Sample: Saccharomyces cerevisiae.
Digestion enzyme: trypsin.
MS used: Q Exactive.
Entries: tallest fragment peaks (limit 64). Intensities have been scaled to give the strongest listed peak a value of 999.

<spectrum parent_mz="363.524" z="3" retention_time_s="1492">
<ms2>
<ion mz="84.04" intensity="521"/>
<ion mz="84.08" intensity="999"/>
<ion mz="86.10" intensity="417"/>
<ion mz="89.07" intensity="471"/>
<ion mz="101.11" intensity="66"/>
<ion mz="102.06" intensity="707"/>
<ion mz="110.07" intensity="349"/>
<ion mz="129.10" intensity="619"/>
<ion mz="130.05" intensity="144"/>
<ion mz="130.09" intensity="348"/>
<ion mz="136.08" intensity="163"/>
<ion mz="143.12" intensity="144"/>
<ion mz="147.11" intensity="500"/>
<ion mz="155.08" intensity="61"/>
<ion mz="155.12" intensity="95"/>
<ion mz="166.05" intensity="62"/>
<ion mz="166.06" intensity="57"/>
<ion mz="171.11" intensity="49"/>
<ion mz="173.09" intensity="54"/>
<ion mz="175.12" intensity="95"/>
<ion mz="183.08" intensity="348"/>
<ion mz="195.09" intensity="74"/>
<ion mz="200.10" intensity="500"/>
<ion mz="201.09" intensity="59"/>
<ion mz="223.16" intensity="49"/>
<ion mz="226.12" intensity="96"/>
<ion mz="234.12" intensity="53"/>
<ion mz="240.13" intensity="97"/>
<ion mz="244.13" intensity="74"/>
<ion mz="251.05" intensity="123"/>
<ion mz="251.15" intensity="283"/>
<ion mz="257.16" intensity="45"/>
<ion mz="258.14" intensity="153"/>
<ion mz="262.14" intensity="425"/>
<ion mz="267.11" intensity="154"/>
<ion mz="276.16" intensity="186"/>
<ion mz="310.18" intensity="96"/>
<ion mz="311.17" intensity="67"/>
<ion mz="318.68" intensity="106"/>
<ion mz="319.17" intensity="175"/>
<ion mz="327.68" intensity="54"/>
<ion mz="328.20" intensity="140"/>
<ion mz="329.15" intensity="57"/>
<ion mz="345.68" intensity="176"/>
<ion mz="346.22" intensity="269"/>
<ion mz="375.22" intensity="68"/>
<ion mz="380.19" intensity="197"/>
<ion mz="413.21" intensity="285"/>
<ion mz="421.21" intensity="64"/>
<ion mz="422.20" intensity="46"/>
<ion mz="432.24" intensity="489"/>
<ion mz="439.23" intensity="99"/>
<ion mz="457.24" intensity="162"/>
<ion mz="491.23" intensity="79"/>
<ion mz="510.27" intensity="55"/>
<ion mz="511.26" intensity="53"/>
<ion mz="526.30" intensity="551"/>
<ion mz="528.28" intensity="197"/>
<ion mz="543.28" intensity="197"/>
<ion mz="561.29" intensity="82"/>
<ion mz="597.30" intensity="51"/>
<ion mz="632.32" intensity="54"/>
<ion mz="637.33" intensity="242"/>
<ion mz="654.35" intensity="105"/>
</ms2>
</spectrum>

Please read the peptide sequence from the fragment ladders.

The precursor m/z of 363.524 at charge 3+ translates to a neutral mass of 1087.550 Da.

For the y series, read from the C-terminus and start from water plus a proton (19.018):
y1 147.11: +128.09 = K
y2 262.14: +115.03 = D
y3 375.22: +113.08 = L/I
y4 432.24: +57.02 = G
y5 561.29: +129.05 = E
From the final y ion to the full peptide (MH+): 527.27 = an unassigned stretch

Beginning at a proton (1.007), read the b ions from the N-terminus:
b2 257.16: +256.15 = possibly K + Q
b3 328.20: +71.04 = A
b4 457.24: +129.04 = E
b5 528.28: +71.04 = A

Partial sequence: [256.15 Da]AEAEGLDK. Mass does not tell L from I, so L stands for either.

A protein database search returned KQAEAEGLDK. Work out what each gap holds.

- KQ: calculated 256.154, observed 256.15
Its calculated mass is 1087.551 Da, and the precursor gives 1087.550.

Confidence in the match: 99%
Interpreted peaks:
imm(E-H2O)	84.04
imm(K-NH3)	84.08
imm(L/I)	86.10
a1	101.11
imm(E)	102.06
y1-H2O	129.10
y1-NH3	130.09
y1	147.11
b2-NH3	240.13
y2-H2O	244.13
b2	257.16
y2	262.14
b3-NH3	311.17
b3	328.20
QAE internal	329.15
y3	375.22
y4	432.24
b4-H2O	439.23
b4	457.24
b5-H2O	510.27
b5	528.28
y5-H2O	543.28
y5	561.29